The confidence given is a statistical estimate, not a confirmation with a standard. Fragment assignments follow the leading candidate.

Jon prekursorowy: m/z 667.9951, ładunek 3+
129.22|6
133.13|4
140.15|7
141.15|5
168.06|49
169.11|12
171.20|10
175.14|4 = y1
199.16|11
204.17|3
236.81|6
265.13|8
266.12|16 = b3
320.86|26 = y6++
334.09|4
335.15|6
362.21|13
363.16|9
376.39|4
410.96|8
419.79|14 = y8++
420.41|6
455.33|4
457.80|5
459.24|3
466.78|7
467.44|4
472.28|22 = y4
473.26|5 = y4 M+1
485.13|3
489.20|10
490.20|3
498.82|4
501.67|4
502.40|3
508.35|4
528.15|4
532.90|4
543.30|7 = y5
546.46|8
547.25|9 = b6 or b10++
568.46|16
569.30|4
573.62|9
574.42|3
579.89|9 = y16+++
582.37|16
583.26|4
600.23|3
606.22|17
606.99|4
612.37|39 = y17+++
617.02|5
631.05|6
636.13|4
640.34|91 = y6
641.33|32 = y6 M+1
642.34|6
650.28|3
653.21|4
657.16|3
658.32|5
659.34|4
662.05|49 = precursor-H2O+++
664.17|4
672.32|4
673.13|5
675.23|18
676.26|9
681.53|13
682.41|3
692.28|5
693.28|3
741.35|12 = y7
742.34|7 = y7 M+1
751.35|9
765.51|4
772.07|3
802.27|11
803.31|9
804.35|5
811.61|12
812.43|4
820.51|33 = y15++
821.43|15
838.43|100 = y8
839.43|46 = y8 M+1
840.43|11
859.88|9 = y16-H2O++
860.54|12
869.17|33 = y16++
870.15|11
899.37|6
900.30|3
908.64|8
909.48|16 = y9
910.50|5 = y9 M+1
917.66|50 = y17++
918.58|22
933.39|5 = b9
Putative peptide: (-17.03)-QGPPPSEKEC(+57.02)APTPAPVTR (firm, 99%)
Modifications: cyclisation to pyroglutamate on the N-terminus and carbamidomethylation on C10; Mass error: +0.4 ppm; Share of listed intensity explained: 53%; Cleavages seen: 11 of 18; Neutral mass: 2000.963 Da

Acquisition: Protease: trypsin. MS/MS fragmentation: HCD. Fragment m/z values are accurate only to about 0.5.